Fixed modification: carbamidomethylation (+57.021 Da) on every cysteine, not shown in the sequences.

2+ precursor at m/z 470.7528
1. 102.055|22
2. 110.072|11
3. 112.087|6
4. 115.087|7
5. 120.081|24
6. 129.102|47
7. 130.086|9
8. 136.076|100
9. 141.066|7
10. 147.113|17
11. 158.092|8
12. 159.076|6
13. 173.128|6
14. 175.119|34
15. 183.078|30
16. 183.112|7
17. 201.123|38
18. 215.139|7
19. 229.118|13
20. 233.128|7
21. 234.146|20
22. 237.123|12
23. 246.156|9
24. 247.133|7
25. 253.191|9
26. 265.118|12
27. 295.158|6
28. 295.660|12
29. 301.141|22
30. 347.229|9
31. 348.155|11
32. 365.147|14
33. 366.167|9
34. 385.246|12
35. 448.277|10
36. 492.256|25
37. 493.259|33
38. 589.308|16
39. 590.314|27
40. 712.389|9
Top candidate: VETYTLSK
Match probability: 99%
Not ruled out: none close
Formula: C42H69N9O15 | Observed mass: 939.491 Da | Specificity: one end was not made by the enzyme
Explained peaks: 147.113 (y1); 234.146 (y2); 347.229 (y3); 448.277 (y4); 712.389 (y6); 229.118 (b2); 129.102 (y1-H2O); 130.086 (y1-NH3); 201.123 (a2); 348.155 (int. TYT-H2O); 366.167 (int. TYT); 102.055 (immonium E); 136.076 (immonium Y)

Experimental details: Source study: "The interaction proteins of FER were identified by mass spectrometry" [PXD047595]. Source organism: Arabidopsis thaliana. Cleaved with trypsin. The spectra come from Q Exactive Plus, and fragmentation was by HCD.